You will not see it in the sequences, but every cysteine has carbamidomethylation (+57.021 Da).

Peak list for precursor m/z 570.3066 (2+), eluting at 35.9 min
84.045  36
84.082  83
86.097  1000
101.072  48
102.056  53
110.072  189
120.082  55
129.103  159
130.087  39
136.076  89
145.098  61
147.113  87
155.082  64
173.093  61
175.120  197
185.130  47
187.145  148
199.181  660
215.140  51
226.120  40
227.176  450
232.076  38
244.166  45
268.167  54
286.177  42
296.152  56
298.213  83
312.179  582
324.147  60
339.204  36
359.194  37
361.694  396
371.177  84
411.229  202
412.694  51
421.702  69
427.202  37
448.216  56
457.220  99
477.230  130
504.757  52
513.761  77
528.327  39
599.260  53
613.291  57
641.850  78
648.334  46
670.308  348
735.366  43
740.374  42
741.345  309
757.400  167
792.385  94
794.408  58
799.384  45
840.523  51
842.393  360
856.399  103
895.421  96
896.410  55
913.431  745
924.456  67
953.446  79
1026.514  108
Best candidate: ILATAGWDHR
Probability: 99%
Close rivals: n/a
Chemical formula: C51H78N16O14; Matched intensity: 68%; Cleavages seen: 9 of 9; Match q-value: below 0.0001; Measured neutral mass: 1138.599 Da
Marked peaks:
  86.097 immonium L/I
  110.072 immonium H
  145.098 AT-CO internal
  155.082 AT-H2O internal
  173.093 AT internal
  175.120 y1
  185.130 LA internal
  199.181 a2
  227.176 b2
  268.167 LAT-H2O internal
  286.177 LAT internal
  298.213 b3
  312.179 y2
  371.177 y6^2
  412.694 y7-H2O^2
  421.702 y7^2
  427.202 y3
  448.216 y8-H2O^2
  457.220 y8^2
  504.757 y9-H2O^2
  513.761 y9^2
  613.291 y4
  670.308 y5
  741.345 y6
  842.393 y7
  895.421 y8-H2O
  896.410 y8-NH3
  913.431 y8
  1026.514 y9

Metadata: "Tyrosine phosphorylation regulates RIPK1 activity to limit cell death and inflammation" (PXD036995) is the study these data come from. In terms of species, the sample is from Homo sapiens. The study asks how tyrosine phosphorylation of RIPK1 regulates TNF-induced cell death and inflammation. For the proteomics part, Flag-tagged human RIPK1 was overexpressed in HEK293T cells and immunoprecipitated to identify associated proteins, including candidate kinases, by LC-MS/MS of excised gel bands. Experimental condition: strain: HEK293T; material: cells; genotype: overexpression of Flag-tagged human RIPK1; treatment: anti-Flag pull-down of Flag-RIPK1; extract: anti-Flag immunoprecipitate, in-gel tryptic digest. Digestion of the proteins employed trypsin. Instrument used: Orbitrap Fusion. Fragmentation used: HCD.